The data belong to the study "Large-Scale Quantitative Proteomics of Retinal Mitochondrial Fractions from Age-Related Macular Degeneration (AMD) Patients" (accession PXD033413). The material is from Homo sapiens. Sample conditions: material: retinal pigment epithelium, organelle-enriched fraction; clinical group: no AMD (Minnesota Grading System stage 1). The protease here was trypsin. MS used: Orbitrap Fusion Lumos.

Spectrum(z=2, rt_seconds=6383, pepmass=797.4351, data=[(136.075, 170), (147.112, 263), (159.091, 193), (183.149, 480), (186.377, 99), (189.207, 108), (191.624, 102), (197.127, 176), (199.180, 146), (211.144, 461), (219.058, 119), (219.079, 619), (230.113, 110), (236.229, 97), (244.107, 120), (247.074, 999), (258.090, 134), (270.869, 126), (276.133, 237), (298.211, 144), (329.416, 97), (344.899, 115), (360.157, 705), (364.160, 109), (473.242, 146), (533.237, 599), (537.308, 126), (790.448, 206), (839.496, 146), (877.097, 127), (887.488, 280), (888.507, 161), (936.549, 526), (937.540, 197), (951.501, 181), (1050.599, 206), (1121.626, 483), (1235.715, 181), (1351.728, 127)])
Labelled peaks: 247.074 b_2, 360.157 b_3, 219.079 a_2, 936.549 y_8, 1121.626 y_10, 147.112 y_1, 1050.599 y_9, 473.242 b_4, 839.496 y_7, 298.211 internal-LLA, 364.160 internal-PHE
ID: DMLLANPHELSLLK
Assignment confidence: 99%
Modifications: none; Elemental formula: C71H120N18O21S; Precursor error: -2.5 ppm; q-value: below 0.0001